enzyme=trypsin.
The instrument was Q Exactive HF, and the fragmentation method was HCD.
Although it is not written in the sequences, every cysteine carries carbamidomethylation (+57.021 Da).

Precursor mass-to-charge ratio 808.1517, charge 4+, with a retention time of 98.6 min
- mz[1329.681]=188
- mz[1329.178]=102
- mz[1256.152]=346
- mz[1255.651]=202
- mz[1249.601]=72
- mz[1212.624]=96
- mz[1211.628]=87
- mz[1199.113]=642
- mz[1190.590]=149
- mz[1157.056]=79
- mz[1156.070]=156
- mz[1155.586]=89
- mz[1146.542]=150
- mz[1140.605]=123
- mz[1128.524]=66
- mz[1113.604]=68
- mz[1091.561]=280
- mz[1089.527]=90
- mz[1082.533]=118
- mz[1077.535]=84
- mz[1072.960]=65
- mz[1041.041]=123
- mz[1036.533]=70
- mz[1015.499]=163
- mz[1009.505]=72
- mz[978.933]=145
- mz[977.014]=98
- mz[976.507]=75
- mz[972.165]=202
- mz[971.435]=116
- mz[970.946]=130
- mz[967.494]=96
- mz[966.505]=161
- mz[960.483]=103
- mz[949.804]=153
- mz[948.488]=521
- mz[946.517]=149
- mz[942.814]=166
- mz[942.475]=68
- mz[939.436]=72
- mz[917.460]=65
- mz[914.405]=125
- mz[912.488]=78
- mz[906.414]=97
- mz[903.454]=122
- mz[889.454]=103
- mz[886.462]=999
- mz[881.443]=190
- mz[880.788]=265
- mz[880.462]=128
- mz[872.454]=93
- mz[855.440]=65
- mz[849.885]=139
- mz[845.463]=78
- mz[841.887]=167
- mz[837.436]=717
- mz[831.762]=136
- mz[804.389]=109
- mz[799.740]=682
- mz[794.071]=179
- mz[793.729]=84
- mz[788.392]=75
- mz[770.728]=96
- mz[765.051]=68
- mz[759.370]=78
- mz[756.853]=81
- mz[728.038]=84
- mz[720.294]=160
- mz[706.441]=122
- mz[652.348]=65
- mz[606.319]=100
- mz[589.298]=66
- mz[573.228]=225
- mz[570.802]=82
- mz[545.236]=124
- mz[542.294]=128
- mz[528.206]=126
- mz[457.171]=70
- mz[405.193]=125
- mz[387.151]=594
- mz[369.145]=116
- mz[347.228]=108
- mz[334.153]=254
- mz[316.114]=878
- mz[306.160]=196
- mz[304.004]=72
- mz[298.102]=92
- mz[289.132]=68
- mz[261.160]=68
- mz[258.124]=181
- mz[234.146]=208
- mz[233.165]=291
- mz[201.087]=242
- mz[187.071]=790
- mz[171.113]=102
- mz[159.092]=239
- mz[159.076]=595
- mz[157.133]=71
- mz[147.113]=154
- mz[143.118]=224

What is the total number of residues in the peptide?
It contains 28 residues.

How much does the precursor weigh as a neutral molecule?
Multiplying (m/z − 1.00728) by 4 gives a neutral mass of 3228.578 Da.

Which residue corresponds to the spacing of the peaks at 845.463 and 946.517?
The observed gap, 101.054, agrees with the residue mass of threonine (T), 101.048.

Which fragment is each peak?
y1+: 147.113
y2+: 234.146
y3+: 347.228
y7+: 845.463
y8+: 946.517
y9++: 542.294
y10+: 1140.605
y10++: 570.802
y11+: 1211.628
y11++: 606.319
y15++: 855.440
y17++: 976.507
y18++: 1041.041
y19++: 1091.561
y19+++: 728.038
y20++: 1155.586
y20+++: 770.728
y21++: 1199.113
y21+++: 799.740
y22++: 1255.651
y22+++: 837.436
y23++: 1329.178
y23+++: 886.462
y24+++: 948.488
y25+++: 972.165
b2+: 187.071
b3+: 316.114
b4+: 387.151
b5+: 573.228
b6+: 720.294
y17-H2O++: 967.494
y19-H2O++: 1082.533
y21-NH3++: 1190.590
b3-H2O+: 298.102
b4-H2O+: 369.145
a2+: 159.076
a5+: 545.236
internal VA-CO: 143.118
internal VA: 171.113
internal AE: 201.087
internal FI-CO: 233.165
internal AW: 258.124
internal FI: 261.160
internal WF-CO: 306.160
internal WF: 334.153
internal AWF: 405.193
immonium W: 159.092
y17++ isotope: 977.014
y11+ isotope: 1212.624
y22++ isotope: 1256.152
y23++ isotope: 1329.681

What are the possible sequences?
DAEAWFISQTEELNREVAGHTEQLQISK
Assignment confidence: 0.99